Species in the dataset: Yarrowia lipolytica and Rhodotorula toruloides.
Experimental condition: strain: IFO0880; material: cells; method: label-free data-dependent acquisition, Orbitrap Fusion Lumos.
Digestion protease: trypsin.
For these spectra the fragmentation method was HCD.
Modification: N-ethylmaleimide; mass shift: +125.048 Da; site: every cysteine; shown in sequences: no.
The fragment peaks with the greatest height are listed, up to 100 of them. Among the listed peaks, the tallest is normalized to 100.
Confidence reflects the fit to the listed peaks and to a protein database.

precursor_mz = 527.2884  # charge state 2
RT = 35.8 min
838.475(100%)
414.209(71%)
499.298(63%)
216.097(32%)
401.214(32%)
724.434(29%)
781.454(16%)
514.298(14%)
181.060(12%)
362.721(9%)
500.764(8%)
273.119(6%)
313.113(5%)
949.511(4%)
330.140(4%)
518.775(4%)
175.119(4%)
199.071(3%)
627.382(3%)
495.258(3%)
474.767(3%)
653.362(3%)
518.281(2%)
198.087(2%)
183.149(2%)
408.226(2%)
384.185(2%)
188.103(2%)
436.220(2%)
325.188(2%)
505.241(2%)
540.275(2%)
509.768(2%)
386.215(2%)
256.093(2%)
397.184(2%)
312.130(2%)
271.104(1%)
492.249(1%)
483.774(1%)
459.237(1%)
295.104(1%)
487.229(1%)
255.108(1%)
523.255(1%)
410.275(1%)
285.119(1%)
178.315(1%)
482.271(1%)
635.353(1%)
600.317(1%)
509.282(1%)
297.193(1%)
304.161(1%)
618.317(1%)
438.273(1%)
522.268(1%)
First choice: SQGGPILPER
Certainty: 0.99
Calculated mass: 1052.5615 Da; Precursor error: +0.7 ppm; Intensity explained: 61%; Observed mass: 1052.562 Da; Order taken from the database: none
Fragment ions:
175.119: y1
304.161: y2
401.214: y3
514.298: y4
627.382: y5
724.434: y6
362.721: y6^2
781.454: y7
838.475: y8
483.774: y9^2
216.097: b2
273.119: b3
330.140: b4
540.275: b6
653.362: b7
384.185: y3-NH3
949.511: y9-NH3
474.767: y9-H2O^2
198.087: b2-H2O
199.071: b2-NH3
255.108: b3-H2O
256.093: b3-NH3
312.130: b4-H2O
313.113: b4-NH3
522.268: b6-H2O
523.255: b6-NH3
635.353: b7-H2O
188.103: a2
518.281: precursor-H2O^2
518.775: precursor-NH3^2
325.188: int. GGPI